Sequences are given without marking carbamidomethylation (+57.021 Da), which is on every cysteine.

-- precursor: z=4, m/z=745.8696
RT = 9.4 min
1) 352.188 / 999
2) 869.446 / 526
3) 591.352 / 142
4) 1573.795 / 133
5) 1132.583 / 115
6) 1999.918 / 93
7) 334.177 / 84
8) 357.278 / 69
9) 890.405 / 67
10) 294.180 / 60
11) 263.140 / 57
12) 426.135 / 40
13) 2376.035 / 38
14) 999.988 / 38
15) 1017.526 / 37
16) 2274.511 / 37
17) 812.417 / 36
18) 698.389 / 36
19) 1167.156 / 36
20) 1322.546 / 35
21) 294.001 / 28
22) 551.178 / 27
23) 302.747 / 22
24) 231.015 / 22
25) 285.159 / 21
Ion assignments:
294.180: y2 +FK
591.352: y5 +PSI
1017.526: y9
1573.795: y14
999.988: y17^2+ +M(ox)DY
698.389: b6
812.417: b7 +N
869.446: b8 +G
426.135: int. M(ox)DY
Peptide: ELRDALNGIM(ox)DYLQESVGTHMPSIFK (50%); alternatively ELRDALNGIMDYLQESVGTHM(ox)PSIFK (40%)
Observed mass: 2979.449 Da

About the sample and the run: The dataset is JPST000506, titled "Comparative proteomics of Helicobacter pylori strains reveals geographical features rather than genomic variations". The sample: organism: Helicobacter pylori. Digestion of the proteins employed trypsin.